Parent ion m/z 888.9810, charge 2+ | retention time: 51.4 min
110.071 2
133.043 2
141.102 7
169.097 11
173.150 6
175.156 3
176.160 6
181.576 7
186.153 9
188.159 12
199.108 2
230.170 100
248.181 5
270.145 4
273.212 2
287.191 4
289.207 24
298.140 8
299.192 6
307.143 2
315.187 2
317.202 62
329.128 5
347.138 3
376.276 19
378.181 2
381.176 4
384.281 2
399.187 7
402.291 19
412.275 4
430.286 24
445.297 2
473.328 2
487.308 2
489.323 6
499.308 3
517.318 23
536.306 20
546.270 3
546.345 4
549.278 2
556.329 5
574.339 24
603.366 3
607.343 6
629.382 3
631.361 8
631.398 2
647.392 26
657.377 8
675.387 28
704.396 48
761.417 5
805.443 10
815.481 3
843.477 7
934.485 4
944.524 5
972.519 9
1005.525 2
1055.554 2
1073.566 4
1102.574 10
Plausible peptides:
1. [TMT6plex]-SISGTPAETPAC[Carbamidomethyl]K[TMT6plex] (very high)
Mass error: -1.1 ppm | Share of listed intensity explained: 83% | Cleavages seen: 12 of 12 | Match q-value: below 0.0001 | Observed mass: 1775.947 Da | Residues whose order the peaks leave open: none
Ion assignments:
mz,ion
376.276,y(1)
536.306,y(2)
607.343,y(3)
704.396,y(4)
805.443,y(5)
934.485,y(6)
1005.525,y(7)
1102.574,y(8)
317.202,b(1)
430.286,b(2)
517.318,b(3)
574.339,b(4)
675.387,b(5)
843.477,b(7)
972.519,b(8)
1073.566,b(9)
412.275,b(2)-H2O
499.308,b(3)-H2O
556.329,b(4)-H2O
657.377,b(5)-H2O
1055.554,b(9)-H2O
289.207,a(1)
402.291,a(2)
489.323,a(3)
546.345,a(4)
647.392,a(5)
815.481,a(7)
944.524,a(8)
141.102,internal PA-CO
169.097,internal PA
199.108,internal TP
270.145,internal TPA
298.140,internal PAE
329.128,internal PAC[Carbamidomethyl]
399.187,internal TPAE
133.043,immonium C(cam)
230.170,cleaved tag

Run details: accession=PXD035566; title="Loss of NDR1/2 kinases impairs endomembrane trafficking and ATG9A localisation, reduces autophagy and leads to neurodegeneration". The biological source of the sample is Mus musculus. The protease here was trypsin. The instrument in this experiment was Orbitrap Eclipse; ions were fragmented by HCD.